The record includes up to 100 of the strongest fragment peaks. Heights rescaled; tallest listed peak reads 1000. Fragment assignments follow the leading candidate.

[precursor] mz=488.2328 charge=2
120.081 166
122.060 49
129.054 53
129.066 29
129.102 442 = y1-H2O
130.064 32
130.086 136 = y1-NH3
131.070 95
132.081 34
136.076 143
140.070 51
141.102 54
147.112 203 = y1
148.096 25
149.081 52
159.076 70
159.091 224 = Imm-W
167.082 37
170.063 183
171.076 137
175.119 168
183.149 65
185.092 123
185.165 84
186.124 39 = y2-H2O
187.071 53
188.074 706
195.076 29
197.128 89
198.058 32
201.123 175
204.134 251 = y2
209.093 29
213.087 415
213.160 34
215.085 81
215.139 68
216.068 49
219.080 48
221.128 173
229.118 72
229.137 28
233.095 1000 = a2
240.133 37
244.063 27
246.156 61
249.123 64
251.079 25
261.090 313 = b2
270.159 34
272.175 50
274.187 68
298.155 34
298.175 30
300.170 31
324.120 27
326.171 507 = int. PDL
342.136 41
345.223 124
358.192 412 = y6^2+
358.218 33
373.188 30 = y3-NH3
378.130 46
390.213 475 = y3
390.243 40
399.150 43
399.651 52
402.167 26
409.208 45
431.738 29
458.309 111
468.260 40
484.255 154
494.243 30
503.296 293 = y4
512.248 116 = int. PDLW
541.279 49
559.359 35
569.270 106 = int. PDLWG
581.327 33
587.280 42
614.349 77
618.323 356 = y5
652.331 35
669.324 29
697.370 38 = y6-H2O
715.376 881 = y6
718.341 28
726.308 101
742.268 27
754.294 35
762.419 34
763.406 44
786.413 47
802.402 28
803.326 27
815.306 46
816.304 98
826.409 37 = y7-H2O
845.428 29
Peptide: MEPDLWGK
Estimated probability: 0.99
Modified residues: none; Chemical formula: C44H66N10O13S; Calculated mass: 974.4532 Da; Error: -2.2 ppm; Intensity explained: 50%; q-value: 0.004

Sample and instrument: Sample from Marchantia polymorpha. The digesting enzyme was trypsin. Instrument: Orbitrap Exploris 480; fragmentation: HCD.